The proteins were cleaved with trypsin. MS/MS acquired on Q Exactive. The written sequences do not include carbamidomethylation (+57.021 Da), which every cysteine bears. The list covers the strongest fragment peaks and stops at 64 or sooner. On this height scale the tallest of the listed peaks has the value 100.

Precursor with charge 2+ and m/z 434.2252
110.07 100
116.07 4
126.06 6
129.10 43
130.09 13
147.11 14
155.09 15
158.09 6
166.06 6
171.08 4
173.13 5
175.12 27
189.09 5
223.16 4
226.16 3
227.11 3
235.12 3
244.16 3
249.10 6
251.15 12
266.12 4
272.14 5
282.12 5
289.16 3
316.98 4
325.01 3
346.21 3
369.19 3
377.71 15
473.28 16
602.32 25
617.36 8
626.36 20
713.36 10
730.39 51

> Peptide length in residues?
Number of residues: 7.

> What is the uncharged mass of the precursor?
A neutral mass of 866.436 Da follows from (m/z − 1.00728) × 2.

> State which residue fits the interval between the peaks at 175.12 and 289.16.
Gap: 114.04 | Match: asparagine (N) | Residue mass: 114.04

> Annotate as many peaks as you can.
175.12 = y1 +R, 289.16 = y2 +N, 473.28 = y4 +AI, 602.32 = y5 +E, 266.12 = b2 +HQ, 158.09 = y1-NH3, 272.14 = y2-NH3, 713.36 = y6-NH3, 249.10 = b2-NH3, 110.07 = immonium H

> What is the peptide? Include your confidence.
HQEAINR (0.99)

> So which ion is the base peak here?
m/z 110.07 corresponds to immonium H, i.e. the immonium ion of histidine.

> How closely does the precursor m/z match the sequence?
The error is 0.0 ppm, given a calculated m/z of 434.2252.